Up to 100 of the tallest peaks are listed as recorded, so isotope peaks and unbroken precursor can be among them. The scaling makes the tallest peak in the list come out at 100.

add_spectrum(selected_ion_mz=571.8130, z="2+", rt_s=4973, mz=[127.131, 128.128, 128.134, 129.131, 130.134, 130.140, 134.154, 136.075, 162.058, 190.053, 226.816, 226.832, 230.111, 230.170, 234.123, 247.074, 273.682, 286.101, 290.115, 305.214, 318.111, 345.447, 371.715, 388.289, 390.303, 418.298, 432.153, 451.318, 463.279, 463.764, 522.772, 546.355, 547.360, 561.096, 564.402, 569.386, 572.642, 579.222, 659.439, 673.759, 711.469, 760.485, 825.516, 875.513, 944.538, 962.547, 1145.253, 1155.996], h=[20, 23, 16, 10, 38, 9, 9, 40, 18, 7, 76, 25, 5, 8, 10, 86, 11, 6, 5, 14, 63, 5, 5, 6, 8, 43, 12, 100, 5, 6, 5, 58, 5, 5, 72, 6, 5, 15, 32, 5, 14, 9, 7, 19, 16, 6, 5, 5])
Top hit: [Acetyl]-M[Oxidation]AGFNIK[TMTpro] - very likely or [Acetyl]-M[Oxidation]AGNFIK[TMTpro] - long shot
The peaks leave doubt about the order of one residue pair.
Precursor mass error: -1.0 ppm | Precursor neutral mass: 1141.611 Da
Fragment matches, taking the likeliest candidate: reporter 127.131; reporter 128.128; reporter 128.134; reporter 129.131; reporter 130.134; reporter 130.140; reporter 134.154; a1 162.058; b1 190.053; a3 290.115; intact tag 305.214; b3 318.111; y1 451.318; y2 564.402; b5 579.222; y4 825.516

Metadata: Enzyme: trypsin. Acquisition was done on Orbitrap Fusion Lumos.